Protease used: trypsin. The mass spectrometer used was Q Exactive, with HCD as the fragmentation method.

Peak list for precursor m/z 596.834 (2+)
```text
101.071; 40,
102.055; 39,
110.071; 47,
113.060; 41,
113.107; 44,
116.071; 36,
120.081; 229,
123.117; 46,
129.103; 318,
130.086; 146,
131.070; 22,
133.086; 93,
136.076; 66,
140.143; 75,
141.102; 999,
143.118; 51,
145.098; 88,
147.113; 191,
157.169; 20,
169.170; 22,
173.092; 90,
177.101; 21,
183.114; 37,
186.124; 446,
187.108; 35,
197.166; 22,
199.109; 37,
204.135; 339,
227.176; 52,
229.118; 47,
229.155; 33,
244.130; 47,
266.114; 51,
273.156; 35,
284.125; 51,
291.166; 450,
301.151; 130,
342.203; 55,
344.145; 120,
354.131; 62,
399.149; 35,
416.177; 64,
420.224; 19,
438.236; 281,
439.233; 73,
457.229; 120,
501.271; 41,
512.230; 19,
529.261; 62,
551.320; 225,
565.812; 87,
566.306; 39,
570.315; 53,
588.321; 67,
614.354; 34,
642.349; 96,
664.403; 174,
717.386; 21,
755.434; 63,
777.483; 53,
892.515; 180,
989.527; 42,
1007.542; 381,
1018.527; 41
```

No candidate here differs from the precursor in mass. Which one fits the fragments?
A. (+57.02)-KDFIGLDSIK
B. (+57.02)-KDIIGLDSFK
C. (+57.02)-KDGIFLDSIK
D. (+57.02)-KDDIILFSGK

D, sequence (+57.02)-KDDIILFSGK.

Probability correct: 85%
Peak assignments: 120.081 immonium F, 129.103 y1-H2O, 130.086 y1-NH3, 147.113 y1, 186.124 b1, 187.108 y2-NH3, 204.135 y2, 227.176 II internal, 229.118 DI internal, 273.156 a2, 284.125 b2-NH3, 291.166 y3, 301.151 b2, 342.203 DII internal, 344.145 DDI internal, 399.149 b3-NH3, 416.177 b3, 420.224 y4-H2O, 438.236 y4, 457.229 DDII internal, 501.271 a4, 529.261 b4, 551.320 y5, 588.321 precursor-NH3++, 614.354 a5, 642.349 b5, 664.403 y6, 755.434 b6, 777.483 y7, 892.515 y8, 989.527 b8, 1007.542 y9